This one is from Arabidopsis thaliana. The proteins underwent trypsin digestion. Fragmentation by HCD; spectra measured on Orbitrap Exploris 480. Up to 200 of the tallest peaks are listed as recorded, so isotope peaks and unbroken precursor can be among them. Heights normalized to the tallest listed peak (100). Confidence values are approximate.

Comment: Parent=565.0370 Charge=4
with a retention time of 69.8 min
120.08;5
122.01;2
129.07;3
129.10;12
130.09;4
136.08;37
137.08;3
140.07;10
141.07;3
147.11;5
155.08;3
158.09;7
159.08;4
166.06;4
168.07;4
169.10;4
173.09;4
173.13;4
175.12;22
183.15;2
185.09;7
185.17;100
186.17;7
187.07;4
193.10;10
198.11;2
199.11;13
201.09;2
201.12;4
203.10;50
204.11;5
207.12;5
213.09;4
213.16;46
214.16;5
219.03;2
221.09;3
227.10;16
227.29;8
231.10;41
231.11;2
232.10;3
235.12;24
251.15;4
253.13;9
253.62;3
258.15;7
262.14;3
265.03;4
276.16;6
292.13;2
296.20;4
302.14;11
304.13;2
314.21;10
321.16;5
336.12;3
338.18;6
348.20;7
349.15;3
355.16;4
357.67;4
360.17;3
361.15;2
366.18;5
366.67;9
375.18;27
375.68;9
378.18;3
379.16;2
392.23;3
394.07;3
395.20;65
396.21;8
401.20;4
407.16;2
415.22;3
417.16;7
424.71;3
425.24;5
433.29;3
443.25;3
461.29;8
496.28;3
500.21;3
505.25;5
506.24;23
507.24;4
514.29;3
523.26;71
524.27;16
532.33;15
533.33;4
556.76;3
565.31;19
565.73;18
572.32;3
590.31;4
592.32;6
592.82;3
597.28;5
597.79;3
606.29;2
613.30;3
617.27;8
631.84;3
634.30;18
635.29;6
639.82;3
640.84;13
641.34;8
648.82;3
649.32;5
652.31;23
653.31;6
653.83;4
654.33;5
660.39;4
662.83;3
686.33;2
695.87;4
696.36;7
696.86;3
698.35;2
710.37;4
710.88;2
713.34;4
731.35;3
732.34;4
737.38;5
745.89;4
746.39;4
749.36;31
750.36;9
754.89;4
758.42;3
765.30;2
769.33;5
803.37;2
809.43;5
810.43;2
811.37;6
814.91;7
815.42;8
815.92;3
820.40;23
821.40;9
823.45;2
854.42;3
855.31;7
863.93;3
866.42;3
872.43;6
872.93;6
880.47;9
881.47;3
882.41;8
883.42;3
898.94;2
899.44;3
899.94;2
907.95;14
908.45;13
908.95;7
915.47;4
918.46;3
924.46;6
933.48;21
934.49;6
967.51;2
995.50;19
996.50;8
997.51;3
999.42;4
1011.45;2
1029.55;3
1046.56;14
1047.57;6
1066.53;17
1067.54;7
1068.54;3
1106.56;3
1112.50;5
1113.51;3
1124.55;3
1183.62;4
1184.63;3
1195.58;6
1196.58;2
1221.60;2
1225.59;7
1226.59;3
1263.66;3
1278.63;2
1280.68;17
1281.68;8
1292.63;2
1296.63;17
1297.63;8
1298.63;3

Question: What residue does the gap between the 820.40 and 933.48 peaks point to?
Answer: It works out to 113.08, which fits leucine or isoleucine (L/I) (residue mass 113.08).

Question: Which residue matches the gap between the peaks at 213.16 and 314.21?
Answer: The gap is 101.05, which matches threonine (T), residue mass 101.05.

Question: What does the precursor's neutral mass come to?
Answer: 2256.119 Da, which is the difference m/z − 1.00728 multiplied by 4.

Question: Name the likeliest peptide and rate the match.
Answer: LVTEADGYQPHLIAPEQGYR
Certainty: 0.99

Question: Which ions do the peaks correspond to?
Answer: 136.08 [imm(Y)] | 137.08 [imm(Y)+i] | 158.09 [y1-NH3] | 159.08 [int(AD-CO)] | 169.10 [int(AP)] | 173.09 [int(EA-CO)] | 173.13 [int(VT-CO)] | 175.12 [y1] | 185.17 [a2] | 186.17 [a2+i] | 187.07 [int(AD)] | 193.10 [int(GY-CO)] | 198.11 [y3(2+)] | 199.11 [int(PE-CO)] | 201.09 [int(EA)] | 201.12 [int(VT)] | 203.10 [int(TE-CO)] | 204.11 [int(TE-CO)+i] | 207.12 [int(PH-CO)] | 213.09 [int(TE-H2O)] | 213.16 [b2] | 214.16 [b2+i] | 221.09 [int(GY)] | 227.10 [int(PE)] | 231.10 [int(TE)] | 232.10 [int(TE)+i] | 235.12 [int(PH)] | 251.15 [int(HL)] | 253.62 [y4-NH3(2+)] | 262.14 [y4(2+)] | 292.13 [int(YQ)] | 296.20 [b3-H2O] | 302.14 [int(TEA)] | 314.21 [b3] | 321.16 [y2-NH3] | 336.12 [int(DGY)] | 338.18 [y2] | 348.20 [int(PHL)] | 349.15 [int(GYQ)] | 355.16 [int(PEQ)] | 366.18 [y6-H2O(2+)] | 366.67 [y6-NH3(2+)] | 375.18 [y6(2+)] | 375.68 [y6(2+)+i] | 378.18 [y3-NH3] | 395.20 [y3] | 396.21 [y3+i] | 401.20 [int(VTEA)] | 407.16 [int(ADGY)] | 417.16 [int(TEAD)] | 425.24 [b4-H2O] | 443.25 [b4] | 461.29 [int(PHLI)] | 496.28 [b5-H2O] | 505.25 [y4-H2O] | 506.24 [y4-NH3] | 507.24 [y4-NH3+i] | 514.29 [b5] | 523.26 [y4] | 524.27 [y4+i] | 532.33 [int(PHLIA)] | 533.33 [int(PHLIA)+i] | 592.32 [y10(2+)] | 592.82 [y10(2+)+i] | 597.28 [b11-H2O(2+)] | 597.79 [b11-H2O(2+)+i] | 606.29 [b11(2+)] | 631.84 [y11-H2O(2+)] | 634.30 [y5-H2O] | 635.29 [y5-H2O+i] | 640.84 [y11(2+)] | 641.34 [y11(2+)+i] | 652.31 [y5] | 653.31 [y5+i] | 653.83 [b12-H2O(2+)] | 654.33 [b12-H2O(2+)+i] | 662.83 [b12(2+)] | 686.33 [b7] | 695.87 [y12-H2O(2+)] | 696.36 [y12-NH3(2+)] | 696.86 [y12-NH3(2+)+i] | 710.37 [b13-H2O(2+)] | 710.88 [b13-H2O(2+)+i] | 731.35 [y6-H2O] | 732.34 [y6-NH3] | 745.89 [b14-H2O(2+)] | 746.39 [b14-H2O(2+)+i] | 749.36 [y6] | 750.36 [y6+i] | 754.89 [b14(2+)] | 803.37 [y7-NH3] | 814.91 [y14(2+)] | 815.42 [y14(2+)+i] | 815.92 [y14(2+)+2i] | 820.40 [y7] | 821.40 [y7+i] | 872.43 [y15(2+)] | 872.93 [y15(2+)+i] | 898.94 [y16-H2O(2+)] | 899.44 [y16-NH3(2+)] | 899.94 [y16-NH3(2+)+i] | 907.95 [y16(2+)] | 908.45 [y16(2+)+i] | 908.95 [y16(2+)+2i] | 915.47 [y8-H2O] | 933.48 [y8] | 934.49 [y8+i] | 1029.55 [y9-NH3] | 1046.56 [y9] | 1047.57 [y9+i] | 1183.62 [y10] | 1184.63 [y10+i] | 1263.66 [y11-NH3] | 1280.68 [y11] | 1281.68 [y11+i]

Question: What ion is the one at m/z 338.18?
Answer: m/z 338.18 = y2; the last 2 residues (YR), charge 1+.

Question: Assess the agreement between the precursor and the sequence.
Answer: That is an error of +0.6 ppm, since the calculated m/z is 565.0367.